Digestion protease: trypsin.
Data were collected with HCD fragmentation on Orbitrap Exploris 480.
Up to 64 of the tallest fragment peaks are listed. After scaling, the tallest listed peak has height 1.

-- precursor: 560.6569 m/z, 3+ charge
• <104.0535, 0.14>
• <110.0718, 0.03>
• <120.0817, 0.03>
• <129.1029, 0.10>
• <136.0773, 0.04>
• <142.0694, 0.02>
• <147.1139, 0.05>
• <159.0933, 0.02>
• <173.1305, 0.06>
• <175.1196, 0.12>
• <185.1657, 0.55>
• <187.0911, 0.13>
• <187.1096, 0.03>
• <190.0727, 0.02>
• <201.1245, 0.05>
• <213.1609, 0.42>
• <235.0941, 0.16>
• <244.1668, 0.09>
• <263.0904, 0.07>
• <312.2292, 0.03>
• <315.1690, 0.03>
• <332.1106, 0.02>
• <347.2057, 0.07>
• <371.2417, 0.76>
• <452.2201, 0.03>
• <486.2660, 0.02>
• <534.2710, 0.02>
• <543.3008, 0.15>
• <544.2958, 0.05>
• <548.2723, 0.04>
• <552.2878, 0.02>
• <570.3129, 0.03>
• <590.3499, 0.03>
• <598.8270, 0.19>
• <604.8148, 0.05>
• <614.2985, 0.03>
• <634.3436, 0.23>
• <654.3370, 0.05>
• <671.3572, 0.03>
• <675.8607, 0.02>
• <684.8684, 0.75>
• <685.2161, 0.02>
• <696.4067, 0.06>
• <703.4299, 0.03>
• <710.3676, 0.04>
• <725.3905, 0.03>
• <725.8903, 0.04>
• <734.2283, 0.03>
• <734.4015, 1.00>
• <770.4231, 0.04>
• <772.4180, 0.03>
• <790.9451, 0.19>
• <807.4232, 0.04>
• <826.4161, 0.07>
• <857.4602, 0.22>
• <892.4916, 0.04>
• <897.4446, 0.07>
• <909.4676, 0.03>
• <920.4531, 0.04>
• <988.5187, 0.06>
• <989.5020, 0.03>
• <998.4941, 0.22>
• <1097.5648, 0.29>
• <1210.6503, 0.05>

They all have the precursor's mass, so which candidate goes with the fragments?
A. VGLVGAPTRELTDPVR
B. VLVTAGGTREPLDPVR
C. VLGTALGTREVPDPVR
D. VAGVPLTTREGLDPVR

The answer is B. How many b and y ions match? 4 for A, 12 for B, 6 for C and 4 for D.

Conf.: very high
Ion assignments: 175.1196 -> y1, 371.2417 -> y3, 486.2660 -> y4, 696.4067 -> y6, 570.3129 -> y10^2+, 598.8270 -> y11^2+, 634.3436 -> y12^2+, 684.8684 -> y13^2+, 734.4015 -> y14^2+, 790.9451 -> y15^2+, 213.1609 -> b2, 312.2292 -> b3, 675.8607 -> y13-H2O^2+, 725.3905 -> y14-H2O^2+, 725.8903 -> y14-NH3^2+, 185.1657 -> a2, 173.1305 -> int VT-CO, 201.1245 -> int VT